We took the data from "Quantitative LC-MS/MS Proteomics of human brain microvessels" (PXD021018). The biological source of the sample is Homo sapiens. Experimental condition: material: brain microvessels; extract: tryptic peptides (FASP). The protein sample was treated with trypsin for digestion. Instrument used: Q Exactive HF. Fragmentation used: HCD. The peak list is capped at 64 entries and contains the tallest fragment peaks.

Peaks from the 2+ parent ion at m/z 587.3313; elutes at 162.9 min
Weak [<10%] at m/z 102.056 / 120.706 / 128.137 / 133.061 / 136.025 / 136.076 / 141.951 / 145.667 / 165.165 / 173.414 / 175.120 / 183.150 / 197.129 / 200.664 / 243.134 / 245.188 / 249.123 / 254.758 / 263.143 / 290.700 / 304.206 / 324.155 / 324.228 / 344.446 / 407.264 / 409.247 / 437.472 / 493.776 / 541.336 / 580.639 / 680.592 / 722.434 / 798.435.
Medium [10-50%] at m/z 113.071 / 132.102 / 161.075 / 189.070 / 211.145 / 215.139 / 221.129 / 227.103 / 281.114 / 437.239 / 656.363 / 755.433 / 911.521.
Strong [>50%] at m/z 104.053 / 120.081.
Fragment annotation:
* 132.10 = y1
* 263.14 = y2
* 541.34 = b5
* 656.36 = b6
* 755.43 = b7
* 911.52 = b9
* 104.05 = imm. M
What it could be:
1) KADILDVVGML, probability 99%
Mods: none
Molecular formula: C52H92N12O16S
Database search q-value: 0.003
From protein: Laminin subunit alpha-2 (LAMA2, P24043)
Protein positions: 2875-2885